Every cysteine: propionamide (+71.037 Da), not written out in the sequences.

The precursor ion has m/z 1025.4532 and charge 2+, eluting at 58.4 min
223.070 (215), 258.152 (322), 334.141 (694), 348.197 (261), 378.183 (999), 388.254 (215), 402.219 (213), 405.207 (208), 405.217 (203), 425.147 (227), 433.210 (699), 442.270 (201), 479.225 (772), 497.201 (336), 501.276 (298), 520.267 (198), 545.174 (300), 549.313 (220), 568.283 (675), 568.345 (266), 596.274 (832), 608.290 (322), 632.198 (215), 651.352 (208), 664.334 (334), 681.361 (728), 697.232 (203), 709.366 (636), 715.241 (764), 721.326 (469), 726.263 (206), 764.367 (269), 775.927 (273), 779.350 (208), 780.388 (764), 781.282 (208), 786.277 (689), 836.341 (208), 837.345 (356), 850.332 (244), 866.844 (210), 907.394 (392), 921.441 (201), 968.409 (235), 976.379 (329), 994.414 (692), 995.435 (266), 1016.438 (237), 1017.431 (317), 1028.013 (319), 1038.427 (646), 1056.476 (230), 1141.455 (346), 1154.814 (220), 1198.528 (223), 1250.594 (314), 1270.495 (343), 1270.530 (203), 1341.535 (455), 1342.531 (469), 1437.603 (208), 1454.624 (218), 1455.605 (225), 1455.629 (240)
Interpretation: GFEVYLAEM[Oxidation]SADNQTCGK [0.99]
Molecular formula: C86H132N22O32S2
Share of listed intensity explained: 46%
Bonds covered: 12 of 17
Organism: Homo sapiens
Precursor neutral mass: 2048.892 Da
Residues the ladder does not order: G1-E3, N13-Q14, C16-K18
Annotation:
ion	m/z
y3	378.183
y4	479.225
y6	721.326
y7	836.341
y8	907.394
y9	994.414
y10	1141.455
y11	1270.495
y12	1341.535
y13	1454.624
b3	334.141
b4	433.210
b5	596.274
b6	709.366
b7	780.388
b9	1056.476
y13-NH3	1437.603
a6	681.361
precursor-H2O 2+	1016.438
y12 M+1	1342.531
y13 M+1	1455.629

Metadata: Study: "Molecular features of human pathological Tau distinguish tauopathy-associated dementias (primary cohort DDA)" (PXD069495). Sample origin: Homo sapiens. The protein sample was treated with trypsin for digestion. Measured on timsTOF Pro.